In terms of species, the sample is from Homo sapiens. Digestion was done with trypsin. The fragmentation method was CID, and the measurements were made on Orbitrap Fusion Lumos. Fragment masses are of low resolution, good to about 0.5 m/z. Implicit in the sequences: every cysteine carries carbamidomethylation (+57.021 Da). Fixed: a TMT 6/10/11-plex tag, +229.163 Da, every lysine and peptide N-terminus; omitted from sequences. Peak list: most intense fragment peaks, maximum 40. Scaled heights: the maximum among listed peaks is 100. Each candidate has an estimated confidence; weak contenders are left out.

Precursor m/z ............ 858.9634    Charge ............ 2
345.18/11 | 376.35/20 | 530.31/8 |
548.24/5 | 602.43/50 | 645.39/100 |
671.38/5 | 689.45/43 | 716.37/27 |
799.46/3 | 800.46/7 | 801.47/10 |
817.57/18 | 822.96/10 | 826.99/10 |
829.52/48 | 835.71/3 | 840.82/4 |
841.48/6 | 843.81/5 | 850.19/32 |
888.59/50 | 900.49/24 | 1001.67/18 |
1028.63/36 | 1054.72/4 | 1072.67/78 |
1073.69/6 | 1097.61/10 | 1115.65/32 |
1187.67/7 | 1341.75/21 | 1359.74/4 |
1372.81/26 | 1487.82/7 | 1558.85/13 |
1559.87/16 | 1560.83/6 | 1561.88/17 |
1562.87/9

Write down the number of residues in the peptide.
The peptide is 12 residues long.

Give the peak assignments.
  376.35 y1
  602.43 y3
  689.45 y4
  817.57 y5
  888.59 y6
  1001.67 y7
  1072.67 y8
  1187.67 y9
  1372.81 y11
  345.18 b1
  530.31 b3
  645.39 b4
  716.37 b5
  829.52 b6
  900.49 b7
  1028.63 b8
  1115.65 b9
  1341.75 b11
  671.38 y4-H2O
  799.46 y5-H2O
  800.46 y5-NH3
  1054.72 y8-H2O
  1097.61 b9-H2O
  801.47 a6
  850.19 precursor-H2O++
  1073.69 y8 isotope

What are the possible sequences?
DGQDAIAQSPEK
Confidence in the match: 0.99

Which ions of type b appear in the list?
b1, b3, b4, b5, b6, b7, b8, b9 and b11.

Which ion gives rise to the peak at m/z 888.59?
m/z 888.59 is y6: the last 6 residues (AQSPEK), charge 1+.

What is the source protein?
SAFB-like transcription modulator (SLTM, Q9NWH9), residues 281 to 292.